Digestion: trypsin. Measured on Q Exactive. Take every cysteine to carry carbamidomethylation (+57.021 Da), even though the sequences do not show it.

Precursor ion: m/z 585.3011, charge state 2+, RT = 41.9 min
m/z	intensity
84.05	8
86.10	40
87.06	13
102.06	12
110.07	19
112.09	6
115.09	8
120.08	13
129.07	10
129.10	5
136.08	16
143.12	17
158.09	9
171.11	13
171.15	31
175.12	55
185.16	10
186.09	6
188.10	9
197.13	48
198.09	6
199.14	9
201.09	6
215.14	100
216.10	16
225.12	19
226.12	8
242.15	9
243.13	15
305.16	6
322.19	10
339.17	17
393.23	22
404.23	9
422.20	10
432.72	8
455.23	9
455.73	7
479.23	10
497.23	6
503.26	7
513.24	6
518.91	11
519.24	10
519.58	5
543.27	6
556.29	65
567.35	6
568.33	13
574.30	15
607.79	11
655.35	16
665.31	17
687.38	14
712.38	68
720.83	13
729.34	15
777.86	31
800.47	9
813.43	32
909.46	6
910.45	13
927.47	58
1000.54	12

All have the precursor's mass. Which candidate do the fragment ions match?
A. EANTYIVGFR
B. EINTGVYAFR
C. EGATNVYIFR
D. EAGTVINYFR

Choose B, EINTGVYAFR.

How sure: very strong, 99%
Peak assignments:
m/z 84.05: E-H2O immonium
m/z 86.10: L/I immonium
m/z 87.06: N immonium
m/z 102.06: a1
m/z 112.09: R-NH3 immonium
m/z 120.08: F immonium
m/z 136.08: Y immonium
m/z 158.09: y1-NH3
m/z 175.12: y1
m/z 188.10: int. NT-CO
m/z 198.09: int. NT-H2O
m/z 215.14: a2
m/z 216.10: int. NT
m/z 225.12: b2-H2O
m/z 243.13: b2
m/z 305.16: y2-NH3
m/z 322.19: y2
m/z 339.17: b3-H2O
m/z 393.23: y3
m/z 455.23: y8-H2O²⁺
m/z 455.73: y8-NH3²⁺
m/z 497.23: b5-H2O
m/z 556.29: y4
m/z 655.35: y5
m/z 712.38: y6
m/z 813.43: y7
m/z 909.46: y8-H2O
m/z 910.45: y8-NH3
m/z 927.47: y8